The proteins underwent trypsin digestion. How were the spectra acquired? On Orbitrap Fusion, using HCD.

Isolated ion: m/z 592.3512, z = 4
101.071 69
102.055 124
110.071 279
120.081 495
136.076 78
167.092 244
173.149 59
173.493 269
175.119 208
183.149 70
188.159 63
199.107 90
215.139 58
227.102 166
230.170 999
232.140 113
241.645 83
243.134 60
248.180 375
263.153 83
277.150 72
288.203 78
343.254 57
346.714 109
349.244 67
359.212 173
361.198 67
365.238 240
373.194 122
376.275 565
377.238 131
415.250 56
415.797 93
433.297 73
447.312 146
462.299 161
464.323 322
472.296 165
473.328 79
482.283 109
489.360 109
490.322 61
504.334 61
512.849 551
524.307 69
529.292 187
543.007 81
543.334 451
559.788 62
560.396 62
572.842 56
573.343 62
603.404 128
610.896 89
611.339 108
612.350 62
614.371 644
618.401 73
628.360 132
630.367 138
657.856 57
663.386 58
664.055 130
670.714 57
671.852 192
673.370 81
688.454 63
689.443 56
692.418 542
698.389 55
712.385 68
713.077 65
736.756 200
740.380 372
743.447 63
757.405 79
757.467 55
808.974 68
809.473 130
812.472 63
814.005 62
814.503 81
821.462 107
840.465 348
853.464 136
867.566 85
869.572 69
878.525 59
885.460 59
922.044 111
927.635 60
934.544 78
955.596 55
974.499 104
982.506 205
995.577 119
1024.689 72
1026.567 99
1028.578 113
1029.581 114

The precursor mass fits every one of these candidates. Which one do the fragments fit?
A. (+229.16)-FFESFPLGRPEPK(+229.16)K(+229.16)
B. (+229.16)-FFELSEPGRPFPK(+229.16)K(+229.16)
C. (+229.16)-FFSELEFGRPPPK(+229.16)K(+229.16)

Option C, (+229.16)-FFSELEFGRPPPK(+229.16)K(+229.16).

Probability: 99%
Marked peaks: Imm-E = 102.055, Imm-F = 120.081, cleaved tag = 230.170, a1 = 349.244, internal-FGR = 361.198, y1 = 376.275, b1 = 377.238, y3++ = 415.797, y8+++ = 462.299, y4++ = 464.323, y5-NH3++ = 504.334, y5++ = 512.849, b2 = 524.307, y10+++ = 543.007, y7-NH3++ = 610.896, b3 = 611.339, y13+++ = 664.055, b9++ = 671.852, a4 = 712.385, b4 = 740.380, y9++ = 757.467, y10++ = 814.005, y10++ isotope = 814.503, b5 = 853.464, y11++ = 878.525, y12++ = 922.044, y4 = 927.635, b6 = 982.506, y13++ = 995.577, y5 = 1024.689